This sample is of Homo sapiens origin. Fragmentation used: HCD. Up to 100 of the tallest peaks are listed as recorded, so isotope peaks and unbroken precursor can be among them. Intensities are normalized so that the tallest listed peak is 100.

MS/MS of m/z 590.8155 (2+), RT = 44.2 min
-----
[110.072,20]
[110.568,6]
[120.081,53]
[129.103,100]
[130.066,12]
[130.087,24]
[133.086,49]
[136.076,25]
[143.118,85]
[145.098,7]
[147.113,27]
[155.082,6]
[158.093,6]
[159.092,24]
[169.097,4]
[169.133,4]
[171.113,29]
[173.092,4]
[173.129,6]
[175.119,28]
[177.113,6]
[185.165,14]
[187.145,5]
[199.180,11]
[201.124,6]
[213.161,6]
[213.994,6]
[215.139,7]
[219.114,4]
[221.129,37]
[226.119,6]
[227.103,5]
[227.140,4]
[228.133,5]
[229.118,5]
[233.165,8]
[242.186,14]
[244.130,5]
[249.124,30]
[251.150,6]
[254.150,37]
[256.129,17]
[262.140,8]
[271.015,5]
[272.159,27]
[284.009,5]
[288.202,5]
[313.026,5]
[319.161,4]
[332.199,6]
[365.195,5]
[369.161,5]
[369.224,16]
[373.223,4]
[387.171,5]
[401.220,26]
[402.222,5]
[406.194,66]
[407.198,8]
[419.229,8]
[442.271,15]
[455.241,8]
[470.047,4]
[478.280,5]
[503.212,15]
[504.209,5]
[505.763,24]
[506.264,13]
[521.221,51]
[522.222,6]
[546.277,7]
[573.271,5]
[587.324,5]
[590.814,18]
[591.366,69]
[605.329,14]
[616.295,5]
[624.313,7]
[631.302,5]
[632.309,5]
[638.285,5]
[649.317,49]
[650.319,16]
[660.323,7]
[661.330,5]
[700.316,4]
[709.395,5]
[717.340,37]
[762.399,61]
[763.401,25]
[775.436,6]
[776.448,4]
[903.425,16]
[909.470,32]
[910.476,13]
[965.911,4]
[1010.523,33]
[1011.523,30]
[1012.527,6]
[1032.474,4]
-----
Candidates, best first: {"GITFIKDSGDK": "99%"}
Modified residues: none
Calculated mass: 1179.6136 Da
Bonds covered: 9 of 10
Protein: KICSTOR complex protein kaptin (KPTN, Q9Y664)
Residues: 98-108
Neutral mass: 1179.616 Da
Annotated peaks:
  120.081 Imm-F
  129.103 y1-H2O
  130.087 y1-NH3
  143.118 a2
  147.113 y1
  171.113 b2
  187.145 internal IT-CO
  215.139 internal IT
  221.129 internal TF-CO
  242.186 internal IK
  244.130 y2-H2O
  249.124 internal TF
  254.150 b3-H2O
  262.140 y2
  272.159 b3
  319.161 y3
  401.220 b4-H2O
  402.222 b4-H2O M+1
  406.194 y4
  407.198 y4 M+1
  419.229 b4
  455.241 y8++
  503.212 y5-H2O
  505.763 y9++
  506.264 y9++ M+1
  521.221 y5
  522.222 y5 M+1
  590.814 p++
  631.302 y6-H2O
  649.317 y6
  650.319 y6 M+1
  762.399 y7
  763.401 y7 M+1
  775.436 b7
  909.470 y8
  910.476 y8 M+1
  1010.523 y9
  1011.523 y9 M+1
  1012.527 y9 M+2